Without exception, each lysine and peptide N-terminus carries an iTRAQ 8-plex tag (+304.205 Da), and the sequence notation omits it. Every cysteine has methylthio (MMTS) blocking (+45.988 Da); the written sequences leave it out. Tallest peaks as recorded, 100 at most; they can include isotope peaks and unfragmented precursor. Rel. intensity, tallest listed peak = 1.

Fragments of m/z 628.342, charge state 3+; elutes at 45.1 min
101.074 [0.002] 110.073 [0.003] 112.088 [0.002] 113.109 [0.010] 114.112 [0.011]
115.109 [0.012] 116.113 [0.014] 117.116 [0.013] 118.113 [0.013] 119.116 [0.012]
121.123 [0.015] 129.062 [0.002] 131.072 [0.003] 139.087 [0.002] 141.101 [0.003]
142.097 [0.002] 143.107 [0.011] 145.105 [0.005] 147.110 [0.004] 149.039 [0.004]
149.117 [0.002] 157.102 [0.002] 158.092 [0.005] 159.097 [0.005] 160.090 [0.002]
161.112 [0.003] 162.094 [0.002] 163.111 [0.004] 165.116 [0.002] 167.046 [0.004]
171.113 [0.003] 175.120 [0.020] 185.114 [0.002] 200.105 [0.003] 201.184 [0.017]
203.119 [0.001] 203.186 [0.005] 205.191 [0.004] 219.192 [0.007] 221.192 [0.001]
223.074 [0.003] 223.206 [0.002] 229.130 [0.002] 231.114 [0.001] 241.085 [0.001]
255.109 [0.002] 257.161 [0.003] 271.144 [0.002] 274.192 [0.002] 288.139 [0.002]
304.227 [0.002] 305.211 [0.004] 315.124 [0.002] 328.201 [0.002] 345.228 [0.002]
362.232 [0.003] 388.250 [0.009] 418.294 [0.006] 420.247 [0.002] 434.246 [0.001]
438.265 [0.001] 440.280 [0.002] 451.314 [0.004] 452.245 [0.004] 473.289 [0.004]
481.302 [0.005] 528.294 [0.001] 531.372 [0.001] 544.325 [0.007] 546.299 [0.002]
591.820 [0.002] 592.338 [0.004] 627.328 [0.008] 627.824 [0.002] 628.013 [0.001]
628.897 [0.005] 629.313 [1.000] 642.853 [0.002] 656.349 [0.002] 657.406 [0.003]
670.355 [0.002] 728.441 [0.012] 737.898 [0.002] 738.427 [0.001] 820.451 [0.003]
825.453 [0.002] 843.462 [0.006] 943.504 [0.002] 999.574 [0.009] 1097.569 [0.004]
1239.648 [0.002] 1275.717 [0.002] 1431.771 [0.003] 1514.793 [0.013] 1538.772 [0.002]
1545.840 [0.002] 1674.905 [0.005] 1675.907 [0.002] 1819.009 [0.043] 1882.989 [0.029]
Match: M[+15.9949]FGIDRDAIAQAVR
Probability: 99%
Elemental formula: C74[13C]7H135N24[15N]O24S; Monoisotopic mass: 1882.0038 Da; Share of listed intensity explained: 13%; Protein match: Transketolase (TKT, P29401); Protein positions: 604-617; Protein's organism: Homo sapiens
Peaks accounted for:
ion	m/z
imm R-NH3	112.088
reporter ion	113.109
reporter ion	114.112
reporter ion	115.109
reporter ion	116.113
reporter ion	117.116
reporter ion	118.113
reporter ion	119.116
y1-NH3+	158.092
y1+	175.120
y2-NH3+	257.161
y2+	274.192
y3-NH3+	328.201
y3+	345.228
b1+	452.245
y4+	473.289
y5+	544.325
b3-CH4SO+	592.338
y12++	642.853
b3+	656.349
y6+	657.406
b9++	670.355
y7+	728.441
b5-CH4SO+	820.451
y8-H2O+	825.453
y8+	843.462
y9+	999.574
y10-NH3+	1097.569
y13+	1431.771
b11+	1538.772
b12-CH4SO+	1545.840

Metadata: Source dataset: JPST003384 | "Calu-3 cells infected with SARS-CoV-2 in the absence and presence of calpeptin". The material is from Homo sapiens. Recorded for this sample: strain: Calu-3; material: cells. The digesting enzyme was trypsin. Note that the instrument was TripleTOF 5600.